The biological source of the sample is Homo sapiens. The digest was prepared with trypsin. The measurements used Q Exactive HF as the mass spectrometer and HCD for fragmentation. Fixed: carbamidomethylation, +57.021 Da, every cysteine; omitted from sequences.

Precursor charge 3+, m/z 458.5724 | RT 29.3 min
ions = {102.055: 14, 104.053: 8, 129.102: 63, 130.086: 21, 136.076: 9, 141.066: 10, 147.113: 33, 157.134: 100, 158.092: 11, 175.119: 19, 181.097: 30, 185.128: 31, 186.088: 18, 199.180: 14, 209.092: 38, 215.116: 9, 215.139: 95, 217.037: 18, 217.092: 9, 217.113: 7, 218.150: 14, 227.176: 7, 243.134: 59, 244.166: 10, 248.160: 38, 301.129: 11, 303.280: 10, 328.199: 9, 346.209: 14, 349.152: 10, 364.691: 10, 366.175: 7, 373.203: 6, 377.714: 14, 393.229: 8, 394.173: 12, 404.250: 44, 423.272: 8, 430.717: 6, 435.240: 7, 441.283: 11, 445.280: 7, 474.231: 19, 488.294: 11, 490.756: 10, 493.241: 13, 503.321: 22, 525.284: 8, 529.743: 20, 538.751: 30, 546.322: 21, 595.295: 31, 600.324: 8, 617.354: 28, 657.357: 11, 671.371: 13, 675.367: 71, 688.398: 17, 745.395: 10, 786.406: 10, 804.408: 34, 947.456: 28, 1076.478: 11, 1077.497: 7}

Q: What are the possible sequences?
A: AIIESDQEQGRK
Confidence in the match: 99%

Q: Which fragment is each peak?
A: 157.134 = a2, 129.102 = y1-H2O, 147.113 = y1, 185.128 = b2, 595.295 = y10^2, 538.751 = y9^2, 947.456 = y8, 130.086 = y1-NH3, 529.743 = y9-H2O^2, 474.231 = y8^2, 102.055 = imm E, 488.294 = y4, 745.395 = y6, 364.691 = y6-NH3^2, 373.203 = y6^2, 430.717 = y7^2

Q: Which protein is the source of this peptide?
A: Secernin-1 (SCRN1, Q12765), residues 356 to 367.